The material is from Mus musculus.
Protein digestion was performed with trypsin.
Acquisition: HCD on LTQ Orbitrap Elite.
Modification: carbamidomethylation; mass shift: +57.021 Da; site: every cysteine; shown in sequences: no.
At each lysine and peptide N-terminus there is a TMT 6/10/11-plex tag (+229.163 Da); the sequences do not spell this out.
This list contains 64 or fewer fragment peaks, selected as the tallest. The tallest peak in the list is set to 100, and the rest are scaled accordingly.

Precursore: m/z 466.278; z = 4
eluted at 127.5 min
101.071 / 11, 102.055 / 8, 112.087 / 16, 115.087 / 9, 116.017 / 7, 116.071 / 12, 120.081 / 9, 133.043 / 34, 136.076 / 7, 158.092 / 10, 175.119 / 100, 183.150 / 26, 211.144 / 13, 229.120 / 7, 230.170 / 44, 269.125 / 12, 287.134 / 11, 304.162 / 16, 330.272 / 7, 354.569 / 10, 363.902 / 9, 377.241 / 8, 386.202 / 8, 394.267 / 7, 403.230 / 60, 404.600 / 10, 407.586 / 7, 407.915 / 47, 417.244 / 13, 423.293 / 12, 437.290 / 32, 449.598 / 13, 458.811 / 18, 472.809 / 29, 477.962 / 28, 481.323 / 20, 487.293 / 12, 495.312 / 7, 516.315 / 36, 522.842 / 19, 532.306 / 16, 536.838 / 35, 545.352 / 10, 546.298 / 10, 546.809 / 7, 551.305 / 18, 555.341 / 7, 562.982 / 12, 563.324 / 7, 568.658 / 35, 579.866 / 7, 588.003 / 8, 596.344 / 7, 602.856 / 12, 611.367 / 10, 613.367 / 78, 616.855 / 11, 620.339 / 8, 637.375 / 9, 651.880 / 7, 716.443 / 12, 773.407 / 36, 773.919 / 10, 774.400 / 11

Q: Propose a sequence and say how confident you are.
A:
1. FRKAQCPIVER 99%

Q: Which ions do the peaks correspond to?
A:
- imm(Q), 101.071
- imm(E), 102.055
- imm(R-NH3), 112.087
- imm(F), 120.081
- imm(C(cam)), 133.043
- y1-NH3, 158.092
- y1, 175.119
- internal PI-CO, 183.150
- internal PI, 211.144
- internal VE, 229.120
- whole tag, 230.170
- y2-NH3, 287.134
- y2, 304.162
- b5+++, 363.902
- b1, 377.241
- y3-NH3, 386.202
- y3, 403.230
- b6+++, 417.244
- b3-NH3++, 437.290
- b7+++, 449.598
- b4-NH3++, 472.809
- b4++, 481.323
- b8+++, 487.293
- y4, 516.315
- b5-NH3++, 536.838
- b5++, 545.352
- b10+++, 563.324
- y5-NH3, 596.344
- y5, 613.367
- b6-NH3++, 616.855
- y6, 773.407